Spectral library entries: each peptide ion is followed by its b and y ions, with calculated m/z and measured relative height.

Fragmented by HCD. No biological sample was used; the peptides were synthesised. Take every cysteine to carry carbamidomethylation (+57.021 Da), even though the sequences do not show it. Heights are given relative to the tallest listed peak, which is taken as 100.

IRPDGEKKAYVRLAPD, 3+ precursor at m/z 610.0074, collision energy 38
134.045 = 32 y1
231.098 = 100 y2
270.192 = 8 b2
462.767 = 20 b8^2
482.272 = 24 b4
498.285 = 19 b9^2
539.294 = 11 b5
668.336 = 27 b6
779.915 = 13 y14^2
796.431 = 33 b7
799.462 = 12 b14^2
833.452 = 39 y7
904.489 = 69 y8
1032.584 = 14 y9

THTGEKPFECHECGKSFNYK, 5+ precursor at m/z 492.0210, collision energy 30
147.113 = 20 y1
239.114 = 90 b2
310.176 = 15 y2
329.663 = 3 y5^2
340.162 = 14 b3
376.190 = 2 b7^2
393.711 = 2 y6^2
397.183 = 8 b4
422.222 = 3 y7^2
423.861 = 3 y10^3
424.219 = 13 y3
442.196 = 3 b11^3
449.725 = 3 b8^2
477.204 = 19 y11^3
485.210 = 13 b12^3
502.237 = 21 y8^2
520.219 = 6 y12^3
526.226 = 29 b5
557.561 = 2 b14^3
566.758 = 15 y9^2
569.241 = 27 y13^3
571.287 = 11 y4
594.261 = 6 b10^2
601.592 = 100 y14^3
629.270 = 3 b16^3
635.288 = 16 y10^2
644.291 = 5 y15^3
654.321 = 9 b6
658.320 = 22 y5
662.791 = 3 b11^2
706.312 = 7 y17^3
715.303 = 12 y11^2
716.307 = 6 b18^3
727.312 = 3 b12^2
779.824 = 16 y12^2
843.436 = 5 y7
853.359 = 21 y13^2
901.885 = 9 y14^2
1003.467 = 4 y8
1132.509 = 3 y9

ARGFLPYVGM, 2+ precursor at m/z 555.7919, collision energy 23
150.058 = 28 y1
207.080 = 65 y2
306.148 = 24 y3
321.690 = 17 b6^2
403.221 = 15 b7^2
432.235 = 3 b4
452.756 = 45 b8^2
481.266 = 31 b9^2
545.319 = 40 b5
566.264 = 32 y5
642.372 = 2 b6
679.348 = 2 y6
805.436 = 87 b7
904.504 = 100 b8
961.525 = 33 b9

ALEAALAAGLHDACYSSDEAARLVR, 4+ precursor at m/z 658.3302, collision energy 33
175.119 = 25 y1
185.128 = 86 b2
274.187 = 2 y2
314.171 = 30 b3
343.227 = 7 y6^2
385.208 = 23 b4
387.271 = 4 y3
407.748 = 36 y7^2
456.245 = 17 b5
508.778 = 2 y9^2
552.294 = 7 y10^2
569.329 = 4 b6
583.937 = 55 y15^3
621.632 = 6 y16^3
633.826 = 10 y11^2
640.366 = 2 b7
640.639 = 28 y17^3
664.318 = 60 y18^3
685.447 = 4 y6
687.997 = 77 y19^3
713.841 = 12 y12^2
725.692 = 52 y20^3
749.359 = 100 y13^2
749.371 = 100 y21^3
773.050 = 28 y22^3
786.378 = 2 b23^3
806.873 = 73 y14^2
807.883 = 30 b16^2
814.489 = 9 y7
816.064 = 14 y23^3
875.402 = 83 y15^2
929.516 = 2 y8
931.944 = 16 y16^2
960.455 = 67 y17^2
995.974 = 60 y18^2
1031.492 = 56 y19^2
1088.034 = 9 y20^2
1103.580 = 1 y10
1123.553 = 4 y21^2
1159.071 = 2 y22^2
1497.711 = 2 y13

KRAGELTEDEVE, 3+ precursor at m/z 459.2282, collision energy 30
148.060 = 100 y1
247.129 = 10 y2
378.722 = 4 b7^2
443.243 = 9 b8^2
500.757 = 63 b9^2
542.305 = 8 b5
565.278 = 47 b10^2
614.812 = 10 b11^2
655.389 = 8 b6
756.436 = 8 b7
885.479 = 6 b8
1000.506 = 12 b9
1129.548 = 15 b10

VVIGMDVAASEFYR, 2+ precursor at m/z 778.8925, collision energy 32
175.119 = 32 y1
199.144 = 64 b2
312.228 = 4 b3
338.182 = 7 y2
369.250 = 10 b4
485.251 = 15 y3
614.293 = 6 y4
615.317 = 6 b6
701.325 = 29 y5
772.362 = 45 y6
843.400 = 88 y7
856.460 = 3 b9
942.468 = 72 y8
1057.495 = 63 y9
1188.535 = 20 y10
1219.603 = 2 b12
1245.557 = 100 y11
1358.641 = 54 y12

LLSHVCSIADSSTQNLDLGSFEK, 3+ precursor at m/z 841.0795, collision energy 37
147.113 = 33 y1
227.175 = 16 b2
276.155 = 29 y2
399.202 = 10 b7^2
423.224 = 33 y3
451.266 = 43 b4
455.744 = 6 b8^2
510.256 = 43 y4
548.776 = 15 b10^2
550.335 = 61 b5
567.277 = 100 y5
680.361 = 81 y6
710.365 = 36 b6
795.388 = 76 y7
797.397 = 70 b7
908.472 = 35 y8
910.482 = 40 b8
981.519 = 23 b9
1006.491 = 5 b19^2
1022.515 = 43 y9
1096.546 = 32 b10
1150.574 = 9 y10
1183.578 = 8 b11
1251.622 = 12 y11

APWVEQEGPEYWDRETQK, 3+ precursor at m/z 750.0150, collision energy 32
147.113 = 27 y1
169.097 = 69 b2
275.171 = 11 y2
331.185 = 9 y5^2
355.176 = 74 b3
376.219 = 18 y3
388.698 = 2 y6^2
454.245 = 23 b4
481.738 = 3 y7^2
505.262 = 4 y4
563.270 = 15 y8^2
583.287 = 10 b5
627.791 = 1 y9^2
661.363 = 30 y5
676.318 = 21 y10^2
704.828 = 73 y11^2
711.346 = 6 b6
769.350 = 43 y12^2
776.390 = 21 y6
833.379 = 32 y13^2
840.389 = 5 b7
872.392 = 1 b14^2
897.410 = 8 b8
897.900 = 97 y14^2
947.434 = 100 y15^2
962.469 = 32 y7
987.437 = 2 b16^2
1040.474 = 66 y16^2
1089.000 = 4 y17^2
1123.505 = 4 b10
1125.532 = 22 y8
1254.575 = 6 y9
1351.628 = 16 y10
1408.649 = 28 y11
1537.692 = 9 y12
1665.750 = 2 y13
1794.793 = 3 y14

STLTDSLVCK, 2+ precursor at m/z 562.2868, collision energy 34
147.113 = 11 y1
189.087 = 40 b2
302.171 = 3 b3
307.143 = 100 y2
403.219 = 4 b4
406.212 = 36 y3
411.705 = 1 y7^2
468.247 = 1 y8^2
518.246 = 1 b5
519.296 = 10 y4
606.328 = 34 y5
721.355 = 48 y6
822.403 = 88 y7
935.487 = 39 y8
1036.534 = 1 y9

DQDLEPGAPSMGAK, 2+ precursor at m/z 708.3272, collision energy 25
147.113 = 6 y1
244.093 = 25 b2
275.171 = 3 y3
359.120 = 35 b3
408.208 = 2 y9^2
472.204 = 11 b4
590.297 = 13 y6
601.246 = 19 b5
718.355 = 2 y8
815.408 = 100 y9
826.358 = 5 b8
944.451 = 19 y10
1057.535 = 7 y11

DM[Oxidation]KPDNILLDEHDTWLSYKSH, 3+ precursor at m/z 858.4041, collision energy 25
156.077 = 52 y1
243.109 = 44 y2
263.070 = 38 b2
371.204 = 10 y3
391.165 = 15 b3
534.267 = 8 y4
621.299 = 23 y5
637.302 = 16 y10^2
701.823 = 14 y11^2
719.338 = 9 b12^2
734.383 = 16 y6
776.851 = 18 b13^2
815.878 = 9 y13^2
920.462 = 14 y7
976.957 = 8 b16^2
985.984 = 11 y16^2
1020.473 = 8 b17^2
1021.510 = 19 y8
1043.497 = 7 y17^2
1056.539 = 7 b9
1092.024 = 100 y18^2
1136.537 = 12 y9
1156.071 = 18 y19^2
1166.052 = 10 b19^2
1209.568 = 10 b20^2
1743.834 = 7 y14